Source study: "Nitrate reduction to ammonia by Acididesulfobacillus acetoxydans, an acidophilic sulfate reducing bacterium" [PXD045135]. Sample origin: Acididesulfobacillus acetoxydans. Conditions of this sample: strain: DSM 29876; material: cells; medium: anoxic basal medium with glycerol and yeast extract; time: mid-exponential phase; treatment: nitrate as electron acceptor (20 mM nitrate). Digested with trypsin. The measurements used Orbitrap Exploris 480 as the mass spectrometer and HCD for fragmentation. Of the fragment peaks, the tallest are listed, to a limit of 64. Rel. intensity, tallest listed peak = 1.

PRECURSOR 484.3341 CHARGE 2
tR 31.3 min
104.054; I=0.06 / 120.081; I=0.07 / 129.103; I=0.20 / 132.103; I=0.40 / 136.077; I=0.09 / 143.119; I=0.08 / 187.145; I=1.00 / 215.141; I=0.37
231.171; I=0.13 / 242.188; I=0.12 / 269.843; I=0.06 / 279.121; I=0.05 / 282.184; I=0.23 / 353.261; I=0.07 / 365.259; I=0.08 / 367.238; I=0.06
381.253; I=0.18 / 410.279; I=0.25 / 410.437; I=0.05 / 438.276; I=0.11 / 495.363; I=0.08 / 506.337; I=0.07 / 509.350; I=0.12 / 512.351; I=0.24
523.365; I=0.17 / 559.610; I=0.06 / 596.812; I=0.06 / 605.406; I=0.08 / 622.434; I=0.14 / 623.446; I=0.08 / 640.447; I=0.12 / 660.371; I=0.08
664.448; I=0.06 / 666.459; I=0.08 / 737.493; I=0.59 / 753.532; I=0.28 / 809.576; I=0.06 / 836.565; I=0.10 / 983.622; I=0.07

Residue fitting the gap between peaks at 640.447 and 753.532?
gap=113.085; residue=leucine or isoleucine (L/I); residue mass=113.084

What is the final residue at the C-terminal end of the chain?
L/I (leucine or isoleucine).

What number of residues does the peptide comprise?
Residues: 9.

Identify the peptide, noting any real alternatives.
TILKPLAVL (0.99)

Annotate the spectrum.
132.103: y1; 231.171: y2; 512.351: y5; 640.447: y6; 753.532: y7; 215.141: b2; 666.459: b6; 737.493: b7; 836.565: b8; 410.279: b8-NH3++; 187.145: a2; 242.188: int(LK); 282.184: int(PLA); 381.253: int(PLAV)

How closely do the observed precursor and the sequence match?
Calc. m/z 484.3312, error +6.1 ppm.

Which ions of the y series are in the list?
y1, y2, y5, y6 and y7.

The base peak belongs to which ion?
The annotation at m/z 187.145 is a2, which stands for the first 2 residues (TI), charge 1+, minus CO.